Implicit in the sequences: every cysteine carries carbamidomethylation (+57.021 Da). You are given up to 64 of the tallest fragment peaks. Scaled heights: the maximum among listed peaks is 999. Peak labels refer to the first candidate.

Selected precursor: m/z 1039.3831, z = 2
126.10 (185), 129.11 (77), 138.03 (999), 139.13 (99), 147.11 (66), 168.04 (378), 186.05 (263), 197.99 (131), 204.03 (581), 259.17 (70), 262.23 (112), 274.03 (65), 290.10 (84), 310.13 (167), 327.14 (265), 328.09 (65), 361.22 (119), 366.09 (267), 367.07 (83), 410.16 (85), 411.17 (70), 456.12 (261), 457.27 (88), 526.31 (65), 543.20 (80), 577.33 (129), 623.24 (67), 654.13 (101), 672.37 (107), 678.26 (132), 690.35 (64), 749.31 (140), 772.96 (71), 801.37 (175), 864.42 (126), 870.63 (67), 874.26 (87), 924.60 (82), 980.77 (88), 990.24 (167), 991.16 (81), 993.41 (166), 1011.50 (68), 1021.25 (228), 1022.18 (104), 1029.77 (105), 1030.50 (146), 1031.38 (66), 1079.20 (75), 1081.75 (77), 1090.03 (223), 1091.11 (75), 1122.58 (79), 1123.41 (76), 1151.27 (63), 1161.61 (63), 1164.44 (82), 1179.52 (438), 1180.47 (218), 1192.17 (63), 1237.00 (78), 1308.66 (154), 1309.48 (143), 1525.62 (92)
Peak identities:
| m/z | ion |
|---|---|
| 147.11 | y1 +K |
| 262.23 | y2 +D |
| 361.22 | y3 +V |
| 577.33 | y5 +SE |
| 678.26 | y6 +T |
| 749.31 | y7 +A |
| 864.42 | y8 +D |
| 993.41 | y9 +E |
| 1122.58 | y10 +E |
| 1179.52 | y11 +G |
| 1308.66 | y12 +E |
| 129.11 | y1-18 |
| 1161.61 | y11-18 |
| 197.99 | b2-98 |
| 327.14 | b3-98 |
| 456.12 | b4-98 |
| 543.20 | b5-98 |
| 623.24 | b5-18 |
| 672.37 | b6-98 |
| 801.37 | b7-98 |
| 526.31 | a4 |
| 1030.50 | precursor-18^2+ |
| 457.27 | b4-98 isotope |
| 1180.47 | y11 isotope |
| 1309.48 | y12 isotope |
Putative peptide: S[Phospho]QEESEEGEEDATSEVDK [favoured]; alternatively SQEES[Phospho]EEGEEDATSEVDK [outside chance]
These differ only in where the modification sits.
From protein: Secretogranin-1 (CHGB, P05060)
Observed mass: 2076.752 Da

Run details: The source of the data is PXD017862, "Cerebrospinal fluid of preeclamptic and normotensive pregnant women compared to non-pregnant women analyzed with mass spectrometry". This one is from Homo sapiens. Conditions of this sample: material: cerebrospinal fluid; clinical group: non-pregnant. Protease used: trypsin. Precursors were fragmented using HCD; instrument: Orbitrap Fusion Lumos. Low-resolution MS/MS; allow 0.5 m/z on fragment masses.